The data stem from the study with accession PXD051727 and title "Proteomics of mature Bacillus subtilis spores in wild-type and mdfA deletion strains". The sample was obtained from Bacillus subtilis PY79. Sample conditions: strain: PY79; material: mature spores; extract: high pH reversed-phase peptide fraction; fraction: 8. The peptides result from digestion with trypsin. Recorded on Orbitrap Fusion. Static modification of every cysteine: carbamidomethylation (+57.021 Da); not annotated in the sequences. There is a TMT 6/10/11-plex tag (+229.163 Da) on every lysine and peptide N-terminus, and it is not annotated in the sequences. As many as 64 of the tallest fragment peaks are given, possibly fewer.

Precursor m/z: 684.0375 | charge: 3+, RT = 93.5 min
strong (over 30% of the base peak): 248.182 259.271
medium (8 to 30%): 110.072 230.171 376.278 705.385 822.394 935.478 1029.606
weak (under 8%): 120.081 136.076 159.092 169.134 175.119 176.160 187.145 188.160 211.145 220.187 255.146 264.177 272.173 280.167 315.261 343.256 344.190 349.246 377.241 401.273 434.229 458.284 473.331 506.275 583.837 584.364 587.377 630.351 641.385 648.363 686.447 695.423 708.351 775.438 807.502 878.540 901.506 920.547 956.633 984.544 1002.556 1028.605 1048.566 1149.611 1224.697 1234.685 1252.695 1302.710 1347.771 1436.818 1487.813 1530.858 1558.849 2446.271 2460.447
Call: GM[+15.9949]LTGPVTILNW[+15.9949]SFPR, fairly confident, 90%
Modified residues: oxidation on M2 and oxidation on W12
Precursor mass error: -0.7 ppm
Cleavages seen: 11 of 15
Organism: Bacillus subtilis
Ion assignments: 175.119 [y1] | 272.173 [y2] | 506.275 [y4] | 708.351 [y5] | 822.394 [y6] | 935.478 [y7] | 1048.566 [y8] | 1149.611 [y9] | 434.229 [b2] | 648.363 [b4] | 705.385 [b5] | 901.506 [b7] | 1002.556 [b8] | 255.146 [y2-NH3] | 584.364 [b4-CH4SO] | 630.351 [b4-H2O] | 641.385 [b5-CH4SO] | 984.544 [b8-H2O] | 120.081 [imm. F] | 159.092 [imm. W] | 230.171 [tag ion]